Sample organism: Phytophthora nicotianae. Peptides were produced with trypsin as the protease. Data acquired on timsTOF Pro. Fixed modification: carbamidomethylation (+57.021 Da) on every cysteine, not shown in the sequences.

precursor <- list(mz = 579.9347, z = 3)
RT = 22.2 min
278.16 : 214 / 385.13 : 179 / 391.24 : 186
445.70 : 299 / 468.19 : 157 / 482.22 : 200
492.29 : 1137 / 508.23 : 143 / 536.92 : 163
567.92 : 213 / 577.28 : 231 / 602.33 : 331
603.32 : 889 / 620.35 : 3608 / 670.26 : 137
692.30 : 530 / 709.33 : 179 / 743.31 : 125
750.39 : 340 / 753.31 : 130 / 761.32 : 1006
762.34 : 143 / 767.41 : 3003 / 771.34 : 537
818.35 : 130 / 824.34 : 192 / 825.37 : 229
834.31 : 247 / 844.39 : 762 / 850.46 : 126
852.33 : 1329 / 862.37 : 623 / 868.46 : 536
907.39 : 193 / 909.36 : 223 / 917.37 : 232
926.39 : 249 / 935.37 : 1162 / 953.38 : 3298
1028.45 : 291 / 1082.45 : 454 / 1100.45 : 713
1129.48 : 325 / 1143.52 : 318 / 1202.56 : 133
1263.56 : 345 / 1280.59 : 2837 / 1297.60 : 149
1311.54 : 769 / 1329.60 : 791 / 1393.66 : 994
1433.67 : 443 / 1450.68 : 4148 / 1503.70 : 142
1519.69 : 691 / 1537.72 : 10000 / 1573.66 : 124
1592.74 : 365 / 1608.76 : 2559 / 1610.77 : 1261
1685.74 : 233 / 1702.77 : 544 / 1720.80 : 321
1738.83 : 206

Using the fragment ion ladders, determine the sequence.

The neutral mass is 1736.782 Da for the 3+ precursor at m/z 579.9347.

The y ladder begins at 19.018 (water plus a proton) and is read from the C-terminus:
y2 278.16: +259.14 = a gap, perhaps K + M
y3 391.24: +113.08 = L/I
y4 492.29: +101.05 = T
y5 620.35: +128.06 = Q
y6 767.41: +147.06 = F
y7 868.46: +101.05 = T
y9 1143.52: +275.06 = a gap, perhaps C(+57.02) + D
y10 1280.59: +137.07 = H
y11 1393.66: +113.07 = L/I
y12 1450.68: +57.02 = G
y13 1537.72: +87.04 = S
y14 1608.76: +71.04 = A
Whole peptide (MH+) minus the last y ion: 129.03 = E

Result: EASGLH{275.06}TFQTL{259.14}, incomplete where a mass is shown. Any L could be I.

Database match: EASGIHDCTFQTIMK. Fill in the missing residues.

The gap of 275.06 is DC(cam), calculated 275.058.
The gap of 259.14 is MK, calculated 259.135.
Its calculated mass is 1736.786 Da, and the precursor gives 1736.782.

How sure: firm, 99%
Ions assigned: 278.16 (y(2)), 391.24 (y(3)), 492.29 (y(4)), 620.35 (y(5)), 767.41 (y(6)), 868.46 (y(7)), 1143.52 (y(9)), 1280.59 (y(10)), 1393.66 (y(11)), 1450.68 (y(12)), 1537.72 (y(13)), 1608.76 (y(14)), 536.92 (y(14)(3+)), 602.33 (y(5)-H2O), 603.32 (y(5)-NH3), 750.39 (y(6)-NH3), 850.46 (y(7)-H2O), 1263.56 (y(10)-NH3), 1433.67 (y(12)-NH3), 577.28 (b(6)-H2O), 692.30 (b(7)-H2O), 852.33 (b(8)-H2O), 953.38 (b(9)-H2O), 1100.45 (b(10)-H2O)